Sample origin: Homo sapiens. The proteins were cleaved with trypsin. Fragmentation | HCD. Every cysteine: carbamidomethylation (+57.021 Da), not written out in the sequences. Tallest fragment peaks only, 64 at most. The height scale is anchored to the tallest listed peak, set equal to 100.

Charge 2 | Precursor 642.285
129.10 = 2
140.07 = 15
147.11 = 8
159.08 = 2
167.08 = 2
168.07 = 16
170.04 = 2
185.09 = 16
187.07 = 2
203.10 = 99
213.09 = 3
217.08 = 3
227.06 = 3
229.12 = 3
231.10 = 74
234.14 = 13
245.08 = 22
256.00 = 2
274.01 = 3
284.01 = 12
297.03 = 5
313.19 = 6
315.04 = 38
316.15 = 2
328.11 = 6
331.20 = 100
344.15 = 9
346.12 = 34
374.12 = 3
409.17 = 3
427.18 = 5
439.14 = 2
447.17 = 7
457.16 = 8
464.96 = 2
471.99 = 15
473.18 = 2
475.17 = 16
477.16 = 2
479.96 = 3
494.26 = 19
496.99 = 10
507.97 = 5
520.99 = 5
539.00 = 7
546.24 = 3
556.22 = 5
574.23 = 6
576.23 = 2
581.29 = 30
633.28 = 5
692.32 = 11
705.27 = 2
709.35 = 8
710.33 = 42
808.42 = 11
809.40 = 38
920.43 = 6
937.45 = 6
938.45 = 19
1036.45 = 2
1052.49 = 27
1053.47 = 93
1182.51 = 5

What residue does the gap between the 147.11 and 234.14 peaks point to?
The residue matching the gap of 87.03 is serine (S), residue mass 87.03.

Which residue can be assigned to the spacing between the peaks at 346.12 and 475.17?
Between the peaks lies a gap of 129.05, matching glutamate (E), for which the residue mass is 129.04.

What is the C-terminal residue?
Lysine [K].

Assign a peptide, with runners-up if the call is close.
TEDEVQ(deam)SYPSK
Confidence: confident, 99%

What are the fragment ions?
147.11 -> y1; 234.14 -> y2; 331.20 -> y3; 494.26 -> y4; 581.29 -> y5; 710.33 -> y6; 809.40 -> y7; 938.45 -> y8; 1053.47 -> y9; 1182.51 -> y10; 231.10 -> b2; 346.12 -> b3; 475.17 -> b4; 574.23 -> b5; 129.10 -> y1-H2O; 313.19 -> y3-H2O; 692.32 -> y6-H2O; 920.43 -> y8-H2O; 1036.45 -> y9-NH3; 213.09 -> b2-H2O; 328.11 -> b3-H2O; 457.16 -> b4-H2O; 556.22 -> b5-H2O; 203.10 -> a2; 447.17 -> a4; 546.24 -> a5; 633.28 -> precursor-H2O^2+; 167.08 -> int. PS-H2O; 185.09 -> int. PS; 217.08 -> int. Q(deam)S; 227.06 -> int. ED-H2O; 229.12 -> int. EV; 245.08 -> int. ED; 316.15 -> int. VQ(deam)S; 344.15 -> int. DEV; 374.12 -> int. EDE; 473.18 -> int. EDEV

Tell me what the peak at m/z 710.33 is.
The annotation at m/z 710.33 is y6, which stands for the last 6 residues (QSYPSK), charge 1+.

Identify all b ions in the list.
b2, b3, b4 and b5.

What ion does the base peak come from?
m/z 331.20 represents y3, namely the last 3 residues (PSK), charge 1+.

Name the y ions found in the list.
y1, y2, y3, y4, y5, y6, y7, y8, y9 and y10.